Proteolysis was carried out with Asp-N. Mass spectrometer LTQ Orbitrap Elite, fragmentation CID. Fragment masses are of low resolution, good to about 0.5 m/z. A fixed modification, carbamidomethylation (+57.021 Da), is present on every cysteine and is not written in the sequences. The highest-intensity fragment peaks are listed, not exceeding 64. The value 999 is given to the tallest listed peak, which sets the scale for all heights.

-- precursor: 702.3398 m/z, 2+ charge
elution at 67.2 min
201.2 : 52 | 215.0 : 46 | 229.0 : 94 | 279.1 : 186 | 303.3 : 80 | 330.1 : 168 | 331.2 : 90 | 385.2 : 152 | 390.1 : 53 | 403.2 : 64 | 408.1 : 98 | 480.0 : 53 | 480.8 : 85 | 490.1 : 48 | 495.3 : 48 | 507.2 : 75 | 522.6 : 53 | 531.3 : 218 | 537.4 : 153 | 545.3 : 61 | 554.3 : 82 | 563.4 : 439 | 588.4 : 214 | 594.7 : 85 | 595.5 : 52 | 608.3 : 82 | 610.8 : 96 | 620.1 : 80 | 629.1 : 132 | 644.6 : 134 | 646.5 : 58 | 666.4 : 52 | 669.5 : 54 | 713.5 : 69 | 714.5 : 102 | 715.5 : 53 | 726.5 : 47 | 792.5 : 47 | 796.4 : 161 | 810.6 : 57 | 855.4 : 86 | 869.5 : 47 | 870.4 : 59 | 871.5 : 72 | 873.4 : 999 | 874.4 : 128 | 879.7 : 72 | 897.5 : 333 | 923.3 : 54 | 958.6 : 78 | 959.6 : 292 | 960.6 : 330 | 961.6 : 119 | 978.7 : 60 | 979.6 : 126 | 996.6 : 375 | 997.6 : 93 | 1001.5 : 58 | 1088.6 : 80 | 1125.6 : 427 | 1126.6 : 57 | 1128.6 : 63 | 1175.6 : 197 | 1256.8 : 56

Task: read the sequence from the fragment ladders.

Given a precursor m/z of 702.3398 and a charge of 2+, the neutral mass equals 1402.665 Da.

y ladder as read from the C-terminus, with water plus a proton (19.018) as the base:
y2 279.1: +260.1 = possibly E + M, or F + L/I, or L/I + M(+15.99), or P + Y (order not shown)
y3 408.1: +129.0 = E
y4 507.2: +99.1 = V
y5 608.3: +101.1 = T
y? 873.4: +265.1 = possibly H + K/Q (order not shown)
y? 1001.5: +128.1 = K/Q
y? 1088.6: +87.1 = S
y? 1175.6: +87.0 = S
From the final y ion to the full peptide (MH+): 228.1 = possibly D + L/I, or E + V, or M + P, or N + N (order not shown)

b series, N-terminal residue first, counted from a proton (1.007):
b2 229.0: +228.0 = possibly D + L/I, or E + V, or M + P, or N + N (order not shown)
b4 403.2: +174.2 = possibly S + S
b5 531.3: +128.1 = K/Q
b? 796.4: +265.1 = possibly H + K/Q (order not shown)
b? 897.5: +101.1 = T
b? 996.6: +99.1 = V
b? 1125.6: +129.0 = E
b? 1256.8: +131.2 = M
Difference between MH+ less water and the last b ion: 128.9 = E

The steps fix {228.0}SS(K/Q){265.1}TVEME, where a mass stands for residues that they leave open.

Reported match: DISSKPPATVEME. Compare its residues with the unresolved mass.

228.0 Da is DI, whose residues add up to 228.111.
265.1 Da is PPA, whose residues add up to 265.143.
The whole peptide comes to 1402.665 Da, against 1402.665 measured.

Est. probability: 0.99
Marked peaks: 201.2 (a2), 229.0 (b2), 279.1 (y2), 385.2 (b4-H2O), 390.1 (y3-H2O), 403.2 (b4), 408.1 (y3), 507.2 (y4), 531.3 (b5), 563.4 (b11 2+), 588.4 (y11 2+), 608.3 (y5), 629.1 (b12 2+), 796.4 (b8), 855.4 (y8-H2O), 869.5 (a9), 873.4 (y8), 874.4 (y8 M+1), 897.5 (b9), 978.7 (b10-H2O), 979.6 (b10-NH3), 996.6 (b10), 997.6 (b10 M+1), 1001.5 (y9), 1088.6 (y10), 1125.6 (b11), 1126.6 (b11 M+1), 1175.6 (y11), 1256.8 (b12)